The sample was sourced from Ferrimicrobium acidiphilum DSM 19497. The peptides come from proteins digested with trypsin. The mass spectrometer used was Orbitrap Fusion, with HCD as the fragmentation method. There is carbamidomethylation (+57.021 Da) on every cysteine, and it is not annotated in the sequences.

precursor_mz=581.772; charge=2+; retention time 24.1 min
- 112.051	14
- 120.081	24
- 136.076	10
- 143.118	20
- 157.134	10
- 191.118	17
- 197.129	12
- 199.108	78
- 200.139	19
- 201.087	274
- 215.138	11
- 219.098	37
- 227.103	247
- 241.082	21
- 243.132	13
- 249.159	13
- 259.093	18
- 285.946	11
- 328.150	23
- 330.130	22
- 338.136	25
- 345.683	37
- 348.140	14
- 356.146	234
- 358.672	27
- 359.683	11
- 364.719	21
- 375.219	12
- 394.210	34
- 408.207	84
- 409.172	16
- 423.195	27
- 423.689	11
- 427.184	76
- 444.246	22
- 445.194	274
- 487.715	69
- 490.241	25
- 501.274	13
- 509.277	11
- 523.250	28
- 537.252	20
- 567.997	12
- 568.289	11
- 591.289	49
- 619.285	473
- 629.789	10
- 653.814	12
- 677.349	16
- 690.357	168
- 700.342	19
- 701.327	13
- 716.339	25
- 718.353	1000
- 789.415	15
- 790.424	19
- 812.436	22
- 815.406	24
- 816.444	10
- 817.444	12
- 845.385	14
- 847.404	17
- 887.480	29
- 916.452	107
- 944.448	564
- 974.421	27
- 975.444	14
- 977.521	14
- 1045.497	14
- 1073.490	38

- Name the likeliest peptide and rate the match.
  1. AFRDEVPEEA [98%]

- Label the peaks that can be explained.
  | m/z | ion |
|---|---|
| 120.08 | immonium F |
| 191.12 | a2 |
| 197.13 | int(VP) |
| 199.11 | int(PE-CO) |
| 201.09 | y2-H2O |
| 219.10 | y2 |
| 227.10 | int(PE) |
| 241.08 | int(EE-H2O) |
| 259.09 | int(EE) |
| 330.13 | y3-H2O |
| 338.14 | int(PEE-H2O) |
| 348.14 | y3 |
| 356.15 | int(PEE) |
| 359.68 | b6++ |
| 375.22 | b3 |
| 408.21 | b7++ |
| 427.18 | y4-H2O |
| 445.19 | y4 |
| 490.24 | b4 |
| 537.25 | b9++ |
| 591.29 | a5 |
| 619.29 | b5 |
| 690.36 | a6 |
| 700.34 | b6-H2O |
| 701.33 | b6-NH3 |
| 718.35 | b6 |
| 815.41 | b7 |
| 916.45 | a8 |
| 944.45 | b8 |
| 1045.50 | a9 |
| 1073.49 | b9 |

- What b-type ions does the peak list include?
  b3, b4, b5, b6, b7, b8 and b9.

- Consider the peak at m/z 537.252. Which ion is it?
  That peak, m/z 537.252, is b9++: the first 9 residues (AFRDEVPEE), charge 2+.

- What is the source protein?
  Pyruvate dehydrogenase E1 component subunit beta (pdhB, A0A0D8FUC0), residues 179 to 188.

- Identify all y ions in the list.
  y2, y3 and y4.